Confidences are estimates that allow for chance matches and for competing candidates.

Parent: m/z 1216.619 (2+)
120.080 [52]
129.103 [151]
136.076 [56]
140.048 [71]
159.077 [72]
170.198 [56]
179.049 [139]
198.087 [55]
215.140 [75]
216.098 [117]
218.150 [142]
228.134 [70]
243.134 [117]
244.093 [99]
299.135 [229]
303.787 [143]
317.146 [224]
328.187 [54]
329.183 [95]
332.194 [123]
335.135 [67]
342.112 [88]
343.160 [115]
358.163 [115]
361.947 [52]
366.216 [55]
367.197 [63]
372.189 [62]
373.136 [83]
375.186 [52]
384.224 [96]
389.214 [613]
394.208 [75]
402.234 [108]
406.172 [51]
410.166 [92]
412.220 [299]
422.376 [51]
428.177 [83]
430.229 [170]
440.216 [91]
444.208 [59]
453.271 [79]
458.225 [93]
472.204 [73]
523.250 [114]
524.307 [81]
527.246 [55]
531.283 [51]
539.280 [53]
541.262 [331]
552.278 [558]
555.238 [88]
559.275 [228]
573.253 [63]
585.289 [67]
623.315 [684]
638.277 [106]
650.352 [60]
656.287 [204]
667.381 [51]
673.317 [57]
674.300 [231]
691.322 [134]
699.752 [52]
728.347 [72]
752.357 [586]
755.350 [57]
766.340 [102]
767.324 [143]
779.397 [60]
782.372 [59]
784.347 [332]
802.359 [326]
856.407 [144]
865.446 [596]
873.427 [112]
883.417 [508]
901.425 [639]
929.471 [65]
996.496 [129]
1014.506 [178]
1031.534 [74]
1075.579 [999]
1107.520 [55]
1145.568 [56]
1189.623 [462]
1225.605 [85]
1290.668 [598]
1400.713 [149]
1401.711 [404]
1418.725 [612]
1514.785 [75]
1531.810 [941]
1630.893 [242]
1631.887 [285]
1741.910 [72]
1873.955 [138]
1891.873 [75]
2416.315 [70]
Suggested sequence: TGGTLEDQVIQTNPILEAYGNAK
Chance of being right: 99%
Modifications: none
Elemental formula: C105H170N28O38
Calculated monoisotopic mass: 2431.2231 Da
Bond coverage: 19 of 22
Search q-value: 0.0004
Source protein: Myosin heavy chain, striated muscle-like isoform X1 (LOC116299520, A0A6P8IE54)
Residues whose order the peaks leave open: T1-G2, P14-I15, A22-K23
Annotated peaks: 129.103 (y1-H2O); 136.076 (immonium Y); 159.077 (b2); 198.087 (b3-H2O); 215.140 (int TL); 216.098 (b3); 218.150 (y2); 228.134 (int QV); 243.134 (int LE); 244.093 (int DQ); 299.135 (b4-H2O); 317.146 (b4); 329.183 (int GGTL); 332.194 (y3); 335.135 (int YGN); 343.160 (int DQV); 358.163 (int LED); 372.189 (y4-NH3); 373.136 (int EDQ); 389.214 (y4); 402.234 (a5); 406.172 (int AYGN); 412.220 (b5-H2O); 430.229 (b5); 453.271 (int PILE); 472.204 (int EDQV); 524.307 (int PILEA); 541.262 (b6-H2O); 552.278 (y5); 559.275 (b6); 623.315 (y6); 656.287 (b7-H2O); 674.300 (b7); 752.357 (y7); 784.347 (b8-H2O); 802.359 (b8); 865.446 (y8); 873.427 (a9); 883.417 (b9-H2O); 901.425 (b9); 996.496 (b10-H2O); 1014.506 (b10); 1075.579 (y10); 1189.623 (y11); 1225.605 (b12-H2O); 1290.668 (y12); 1400.713 (y13-H2O); 1401.711 (y13-NH3); 1418.725 (y13); 1514.785 (y14-NH3); 1531.810 (y14); 1630.893 (y15); 1631.887 (y15 iso1); 1741.910 (y16-NH3); 1873.955 (y17)

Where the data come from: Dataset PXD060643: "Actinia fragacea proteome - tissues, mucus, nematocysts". The sample was taken from Actinia fragacea. Enzyme used for proteolysis: trypsin. Instrument = Q Exactive HF; fragmentation = HCD.